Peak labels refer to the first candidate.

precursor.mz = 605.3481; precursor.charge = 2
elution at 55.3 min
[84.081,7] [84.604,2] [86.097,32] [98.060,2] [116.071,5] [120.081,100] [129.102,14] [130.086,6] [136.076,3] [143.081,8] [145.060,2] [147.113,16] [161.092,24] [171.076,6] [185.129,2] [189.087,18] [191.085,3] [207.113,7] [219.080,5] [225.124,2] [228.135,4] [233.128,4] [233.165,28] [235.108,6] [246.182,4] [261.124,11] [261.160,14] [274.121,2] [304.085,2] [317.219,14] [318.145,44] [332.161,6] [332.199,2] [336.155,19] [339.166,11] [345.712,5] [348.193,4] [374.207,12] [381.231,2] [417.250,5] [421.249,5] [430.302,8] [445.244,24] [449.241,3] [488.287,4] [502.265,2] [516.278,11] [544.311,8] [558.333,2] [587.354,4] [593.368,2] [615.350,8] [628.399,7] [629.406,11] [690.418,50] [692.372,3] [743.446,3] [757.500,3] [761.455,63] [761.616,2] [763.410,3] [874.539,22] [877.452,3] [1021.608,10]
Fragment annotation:
- y1, 147.113
- y2, 246.182
- y3, 317.219
- y4, 430.302
- y5, 593.368
- y6, 690.418
- y6^2+, 345.712
- y7, 761.455
- y7^2+, 381.231
- y8, 874.539
- y9, 1021.608
- b2, 189.087
- b3, 336.155
- b4, 449.241
- y1-18, 129.102
- y1-17, 130.086
- b2-18, 171.076
- b3-18, 318.145
- b5-18, 502.265
- a2, 161.092
- internal IA, 185.129
- internal SF-28, 207.113
- internal PY-28, 233.128
- internal FI-28, 233.165
- internal SF, 235.108
- internal PY, 261.124
- internal FI, 261.160
- internal APY, 332.161
- internal FIA, 332.199
- internal SFI, 348.193
- internal PYI, 374.207
- internal IAPY, 445.244
- internal PYIAV, 544.311
- immonium K-17, 84.081
- immonium L/I, 86.097
- immonium F, 120.081
- immonium Y, 136.076
Matches:
#1 TSFIAPYIAVK | very high
Modified residues: none; Elemental formula: C59H92N12O15; Calculated monoisotopic mass: 1208.6805 Da; Precursor error: +0.9 ppm; Share of listed intensity explained: 83%; Bonds covered: 9 of 10; Order taken from the database: T1-S2

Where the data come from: Source organism: Maribacter sp. MAR_2009_72. Digestion enzyme: trypsin. Instrument used: Q Exactive HF. Fragmentation used: HCD.